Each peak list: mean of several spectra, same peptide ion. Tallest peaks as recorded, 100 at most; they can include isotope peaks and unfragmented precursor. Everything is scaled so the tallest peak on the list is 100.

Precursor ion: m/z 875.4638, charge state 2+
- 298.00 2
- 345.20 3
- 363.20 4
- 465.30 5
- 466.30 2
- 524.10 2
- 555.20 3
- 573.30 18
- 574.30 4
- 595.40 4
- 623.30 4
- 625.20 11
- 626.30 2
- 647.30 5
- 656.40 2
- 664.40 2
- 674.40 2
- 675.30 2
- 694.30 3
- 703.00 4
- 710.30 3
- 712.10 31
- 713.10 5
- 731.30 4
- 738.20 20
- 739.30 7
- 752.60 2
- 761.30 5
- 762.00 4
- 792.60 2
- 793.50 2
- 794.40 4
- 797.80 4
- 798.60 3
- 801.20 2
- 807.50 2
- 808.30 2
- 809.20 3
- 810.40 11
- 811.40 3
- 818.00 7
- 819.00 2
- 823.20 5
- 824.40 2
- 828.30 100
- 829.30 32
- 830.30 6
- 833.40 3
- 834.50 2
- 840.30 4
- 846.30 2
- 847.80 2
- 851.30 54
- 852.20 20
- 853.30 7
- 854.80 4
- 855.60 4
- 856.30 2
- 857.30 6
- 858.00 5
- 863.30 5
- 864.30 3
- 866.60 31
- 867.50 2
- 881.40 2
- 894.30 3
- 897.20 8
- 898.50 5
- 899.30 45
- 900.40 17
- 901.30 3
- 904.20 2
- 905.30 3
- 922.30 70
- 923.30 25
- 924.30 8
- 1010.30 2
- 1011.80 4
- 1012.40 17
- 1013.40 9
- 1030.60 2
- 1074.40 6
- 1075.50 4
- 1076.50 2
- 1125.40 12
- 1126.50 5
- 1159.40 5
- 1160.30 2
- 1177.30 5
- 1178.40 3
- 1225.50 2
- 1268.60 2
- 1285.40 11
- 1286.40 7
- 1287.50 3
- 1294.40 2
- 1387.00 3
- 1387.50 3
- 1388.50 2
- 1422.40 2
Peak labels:
573.30,y5
731.30,y7
828.30,y8
899.30,y9
1012.40,y10
1125.40,y11
1285.40,y12
712.10,y13 2+
761.30,y14 2+
625.20,b5
738.20,b6
851.30,b7
922.30,b8
1387.50,b13
555.20,y5-H2O
833.40,b7-H2O
1159.40,b11-H2O
710.30,a6
894.30,a8
866.60,p-H2O 2+
574.30,y5 isotope
626.30,b5 isotope
739.30,b6 isotope
829.30,y8 isotope
852.20,b7 isotope
900.40,y9 isotope
923.30,b8 isotope
1013.40,y10 isotope
1126.50,y11 isotope
1160.30,b11-H2O isotope
1286.40,y12 isotope
1388.50,b13 isotope
Rank 1: DIVHC(cam)LIAPGTPLSEK
Estimated probability: 0.99
Molecular formula: C77H128N20O24S | Calculated mass: 1748.9131 Da | Intensity explained: 71% | Cleavages seen: 10 of 15 | Species: Escherichia coli | Order not fixed by the main ion series: D1-I2, G10-T11, P12-L13, S14-K16

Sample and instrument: Species: Escherichia coli. Precursors were fragmented using CID. Fragments were measured at unit resolution, so match them within 0.5 m/z.